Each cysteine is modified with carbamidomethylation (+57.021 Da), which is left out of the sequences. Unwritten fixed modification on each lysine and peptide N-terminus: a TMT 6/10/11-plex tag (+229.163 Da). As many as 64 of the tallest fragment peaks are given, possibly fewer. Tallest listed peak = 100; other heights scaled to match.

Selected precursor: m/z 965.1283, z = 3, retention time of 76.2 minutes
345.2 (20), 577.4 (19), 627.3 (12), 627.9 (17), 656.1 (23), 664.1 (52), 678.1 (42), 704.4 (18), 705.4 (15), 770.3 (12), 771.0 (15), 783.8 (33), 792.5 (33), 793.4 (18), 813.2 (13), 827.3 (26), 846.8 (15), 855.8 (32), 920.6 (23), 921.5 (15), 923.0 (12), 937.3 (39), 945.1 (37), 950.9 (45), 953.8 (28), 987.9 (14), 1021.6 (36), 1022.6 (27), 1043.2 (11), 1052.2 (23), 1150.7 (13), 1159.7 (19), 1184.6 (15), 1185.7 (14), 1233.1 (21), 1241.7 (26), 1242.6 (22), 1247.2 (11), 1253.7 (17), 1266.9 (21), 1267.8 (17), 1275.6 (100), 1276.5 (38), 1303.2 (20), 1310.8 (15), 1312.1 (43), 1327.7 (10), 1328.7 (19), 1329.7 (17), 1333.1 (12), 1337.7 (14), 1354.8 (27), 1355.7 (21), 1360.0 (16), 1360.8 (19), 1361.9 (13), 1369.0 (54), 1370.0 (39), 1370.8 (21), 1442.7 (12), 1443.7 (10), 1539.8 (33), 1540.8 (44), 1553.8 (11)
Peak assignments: [(577.4, "y5"), (705.4, "y6 +Q"), (792.5, "y7 +S"), (920.6, "y8 +Q"), (1021.6, "y9 +T"), (1184.6, "y10 +Y"), (1241.7, "y11 +G"), (1328.7, "y12 +S"), (1442.7, "y13 +N"), (1539.8, "y14 +P"), (770.3, "y14²⁺"), (1275.6, "y23²⁺"), (345.2, "b1 +D"), (1253.7, "b9"), (627.3, "b9²⁺"), (1354.8, "b10 +T"), (678.1, "b10²⁺"), (783.8, "b12²⁺ +PN"), (827.3, "b13²⁺ +S"), (855.8, "b14²⁺ +G"), (937.3, "b15²⁺ +Y"), (987.9, "b16²⁺ +T"), (656.1, "y12-H2O²⁺"), (704.4, "b4-NH3"), (1337.7, "b10-NH3"), (793.4, "y7 iso1"), (1022.6, "y9 iso1"), (1185.7, "y10 iso1"), (1242.6, "y11 iso1"), (1329.7, "y12 iso1"), (1355.7, "b10 iso1"), (1443.7, "y13 iso1")]
Leading candidate: DGYRPSFSNTPNSGYTQSQFSAPR (confident, 99%)
PTMs: only the fixed ones | Elemental formula: C123[13C]4H186N35[15N]O42 | Calculated mass: 2892.3630 Da | Precursor error: +0.0 ppm | Explained intensity: 52% | Cleavages seen: 12 of 23 | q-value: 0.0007 | Protein match: Caprin-1 (CAPRIN1, Q14444) | Protein positions: 637-660 | Species: Homo sapiens | Cleavage: one end was not made by the enzyme | Stretches of unproven order: G2-N9, F20-R24

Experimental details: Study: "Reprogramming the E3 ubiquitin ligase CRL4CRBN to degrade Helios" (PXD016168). The sample under study is from Homo sapiens. Sample details: run type: fraction series; strain: Jurkat; material: cells; health: T-cell acute lymphoblastic leukemia cell line; time: 4 hours; tmt channels: vehicle (DMSO) x3, ALV1 1 µM, ALV2 1 µM; fraction: 13. The digesting enzyme was trypsin. Fragmentation by CID; spectra measured on Orbitrap Fusion Lumos. Fragment tolerance: 0.5 m/z.